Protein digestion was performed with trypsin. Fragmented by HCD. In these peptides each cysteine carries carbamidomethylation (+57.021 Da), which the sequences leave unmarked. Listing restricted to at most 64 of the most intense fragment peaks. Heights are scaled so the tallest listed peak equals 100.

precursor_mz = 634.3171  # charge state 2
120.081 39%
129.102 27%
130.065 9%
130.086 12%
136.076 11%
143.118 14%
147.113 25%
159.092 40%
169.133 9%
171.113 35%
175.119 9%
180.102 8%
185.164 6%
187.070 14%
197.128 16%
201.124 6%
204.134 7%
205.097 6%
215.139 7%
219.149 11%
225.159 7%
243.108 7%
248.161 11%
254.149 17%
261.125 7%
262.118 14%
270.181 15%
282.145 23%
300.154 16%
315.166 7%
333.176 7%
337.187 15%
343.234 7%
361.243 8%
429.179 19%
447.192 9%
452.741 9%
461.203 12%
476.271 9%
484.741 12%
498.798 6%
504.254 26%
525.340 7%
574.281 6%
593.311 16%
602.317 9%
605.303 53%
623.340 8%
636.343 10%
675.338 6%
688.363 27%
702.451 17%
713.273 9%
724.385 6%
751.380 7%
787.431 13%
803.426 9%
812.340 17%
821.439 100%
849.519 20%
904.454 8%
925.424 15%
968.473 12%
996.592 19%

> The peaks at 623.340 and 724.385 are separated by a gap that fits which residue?
The match is threonine (T): gap 101.045, residue mass 101.048.

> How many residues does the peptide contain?
It contains 11 residues.

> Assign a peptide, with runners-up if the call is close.
1. EGIM[+15.9949]PTFDLTK | very strong, 99%

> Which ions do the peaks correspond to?
| m/z | ion |
|---|---|
| 147.113 | y1 |
| 248.161 | y2 |
| 361.243 | y3 |
| 476.271 | y4 |
| 623.340 | y5 |
| 724.385 | y6 |
| 821.439 | y7 |
| 968.473 | y8 |
| 484.741 | y8++ |
| 187.070 | b2 |
| 300.154 | b3 |
| 447.192 | b4 |
| 129.102 | y1-H2O |
| 130.086 | y1-NH3 |
| 343.234 | y3-H2O |
| 803.426 | y7-H2O |
| 452.741 | y8-CH4SO++ |
| 282.145 | b3-H2O |
| 429.179 | b4-H2O |
| 602.317 | precursor-CH4SO++ |
| 461.203 | int(PTFD) |
| 675.338 | int(PTFDLT) |
| 120.081 | imm. F |

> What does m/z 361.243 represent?
The ion y3 accounts for m/z 361.243: the last 3 residues (LTK), charge 1+.